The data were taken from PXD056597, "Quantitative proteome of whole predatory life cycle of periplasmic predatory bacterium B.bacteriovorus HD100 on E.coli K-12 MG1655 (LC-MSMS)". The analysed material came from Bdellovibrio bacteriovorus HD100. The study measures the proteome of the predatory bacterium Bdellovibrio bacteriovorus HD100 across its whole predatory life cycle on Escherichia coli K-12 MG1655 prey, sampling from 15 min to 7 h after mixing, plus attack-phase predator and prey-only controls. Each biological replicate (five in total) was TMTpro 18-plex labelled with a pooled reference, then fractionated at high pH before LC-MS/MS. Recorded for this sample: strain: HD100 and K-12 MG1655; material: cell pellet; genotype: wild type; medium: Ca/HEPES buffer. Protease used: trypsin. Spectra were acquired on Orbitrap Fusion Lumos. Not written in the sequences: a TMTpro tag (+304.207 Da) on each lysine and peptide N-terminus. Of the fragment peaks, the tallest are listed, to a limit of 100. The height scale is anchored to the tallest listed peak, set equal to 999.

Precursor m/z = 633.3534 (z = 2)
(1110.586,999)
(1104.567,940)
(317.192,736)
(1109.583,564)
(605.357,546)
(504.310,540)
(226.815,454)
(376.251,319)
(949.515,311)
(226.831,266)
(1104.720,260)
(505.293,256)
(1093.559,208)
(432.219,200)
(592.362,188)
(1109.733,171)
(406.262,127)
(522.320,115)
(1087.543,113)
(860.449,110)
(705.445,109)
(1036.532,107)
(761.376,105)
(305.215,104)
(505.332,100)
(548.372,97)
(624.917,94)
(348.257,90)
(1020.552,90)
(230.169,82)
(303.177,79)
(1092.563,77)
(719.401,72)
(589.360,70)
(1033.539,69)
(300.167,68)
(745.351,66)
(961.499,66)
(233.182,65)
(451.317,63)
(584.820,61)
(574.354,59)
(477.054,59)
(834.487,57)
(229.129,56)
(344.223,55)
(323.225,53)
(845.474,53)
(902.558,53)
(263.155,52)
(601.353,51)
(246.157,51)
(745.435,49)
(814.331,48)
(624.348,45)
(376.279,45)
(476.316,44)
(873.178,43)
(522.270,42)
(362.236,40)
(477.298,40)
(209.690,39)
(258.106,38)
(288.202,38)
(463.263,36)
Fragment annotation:
y2 246.157
y3 317.192
y4 432.219
y7 761.376
y8 860.449
b1 406.262
b2 505.332
b3 592.362
b4 705.445
b5 834.487
b6 949.515
b7 1020.552
y2-NH3 229.129
y3-NH3 300.167
b3-H2O 574.354
precursor-H2O++ 624.348
internal DAA 258.106
whole tag 305.215
Sequences that fit:
1. TVSLEDAAR: very high
Modifications: only the fixed ones; Elemental formula: C47[13C]7H93N13[15N]2O19; Mass error: -2.0 ppm; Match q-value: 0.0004; Source protein: AgmX/PglI C-terminal domain-containing protein (Bd1476, Q6MMZ3); Position in protein: 177-185; Organism: Bdellovibrio bacteriovorus; Measured neutral mass: 1264.692 Da; Order not fixed by the main ion series: A8-R9